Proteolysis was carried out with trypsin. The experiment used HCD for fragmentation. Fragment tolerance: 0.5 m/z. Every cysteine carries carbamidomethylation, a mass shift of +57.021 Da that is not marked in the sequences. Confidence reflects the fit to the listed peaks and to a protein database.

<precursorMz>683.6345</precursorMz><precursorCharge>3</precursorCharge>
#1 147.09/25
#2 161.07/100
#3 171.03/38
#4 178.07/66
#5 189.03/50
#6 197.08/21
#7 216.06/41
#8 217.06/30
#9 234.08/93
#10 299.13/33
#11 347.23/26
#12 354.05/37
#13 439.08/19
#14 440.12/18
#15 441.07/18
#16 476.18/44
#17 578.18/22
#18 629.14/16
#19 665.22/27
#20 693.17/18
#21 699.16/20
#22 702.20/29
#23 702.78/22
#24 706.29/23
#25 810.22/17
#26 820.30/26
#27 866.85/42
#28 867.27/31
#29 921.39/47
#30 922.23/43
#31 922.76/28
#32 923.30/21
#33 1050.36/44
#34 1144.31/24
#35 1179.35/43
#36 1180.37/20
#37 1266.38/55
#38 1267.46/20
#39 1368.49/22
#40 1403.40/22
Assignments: 147.09 (y1), 234.08 (y2), 347.23 (y3), 476.18 (y4), 706.29 (y6), 820.30 (y7), 921.39 (y8), 1050.36 (y9), 1179.35 (y10), 1266.38 (y11), 1403.40 (y12), 702.20 (y12 2+), 810.22 (y14 2+), 866.85 (y15 2+), 578.18 (y15 3+), 189.03 (b2), 693.17 (y12-H2O 2+), 171.03 (b2-H2O), 299.13 (b3-H2O), 629.14 (b6-NH3), 161.07 (a2), 216.06 (y2-H2O or b4 2+), 1180.37 (y10 isotope), 1267.46 (y11 isotope)
Likeliest peptide: TSQLTDHSEETNS(fo)DELSK (prob. 0.85) or something else (prob. 0.15)
Modifications: formylation on S13
Calculated mass: 2047.8818 Da
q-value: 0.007